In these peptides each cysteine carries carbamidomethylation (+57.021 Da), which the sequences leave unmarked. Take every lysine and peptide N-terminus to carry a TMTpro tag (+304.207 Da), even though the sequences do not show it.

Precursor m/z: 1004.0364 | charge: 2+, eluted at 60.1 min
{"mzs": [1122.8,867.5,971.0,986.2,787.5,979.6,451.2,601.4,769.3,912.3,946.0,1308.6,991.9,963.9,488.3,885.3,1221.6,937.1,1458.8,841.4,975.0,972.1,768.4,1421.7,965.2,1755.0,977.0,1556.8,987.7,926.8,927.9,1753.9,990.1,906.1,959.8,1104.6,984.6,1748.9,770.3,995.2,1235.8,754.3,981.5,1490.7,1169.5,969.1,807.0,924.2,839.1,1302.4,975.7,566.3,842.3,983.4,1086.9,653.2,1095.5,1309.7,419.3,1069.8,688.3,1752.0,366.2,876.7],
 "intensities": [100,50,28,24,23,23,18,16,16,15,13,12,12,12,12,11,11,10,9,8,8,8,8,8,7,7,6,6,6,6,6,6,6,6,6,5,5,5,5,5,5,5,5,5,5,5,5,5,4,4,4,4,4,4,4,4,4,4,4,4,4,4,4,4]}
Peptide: NS(+79.97)ISVPIASTSDK (confident)
Elemental formula: C71[13C]14H146N17[15N]4O31P
Calculated monoisotopic mass: 2006.0582 Da
Matched intensity: 41%
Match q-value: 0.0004
Species: Mus musculus
Measured neutral mass: 2006.058 Da
Assigned peaks: 451.2 [y1]; 566.3 [y2]; 653.2 [y3]; 754.3 [y4]; 841.4 [y5]; 912.3 [y6]; 1221.6 [y9]; 1308.6 [y10]; 1421.7 [y11]; 419.3 [b1]; 885.3 [b5]; 1095.5 [b7]; 1104.6 [y8-H2O]; 1490.7 [y12-H3PO4]; 488.3 [b2-H3PO4]; 601.4 [b3-H3PO4]; 688.3 [b4-H3PO4]; 768.4 [b4-H2O]; 769.3 [b4-NH3]; 787.5 [b5-H3PO4]; 867.5 [b5-H2O]; 1458.8 [b12-H3PO4]; 995.2 [p-H2O^2+]; 770.3 [b4-NH3 iso1]; 842.3 [y5 iso1]; 1309.7 [y10 iso1]

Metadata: Sample source (organism): Mus musculus. Conditions of this sample: strain: Collaborative Cross strains (mixed in multiplex); material: kidney; treatment: fasted 6 hours; extract: Fe-NTA phosphopeptide enrichment; multiplexed samples: male and female mice of 58 Collaborative Cross strains plus pooled reference. Proteolysis: trypsin. Tandem mass spectra were obtained by CID. The fragment scans are low resolution (about ±0.5 m/z).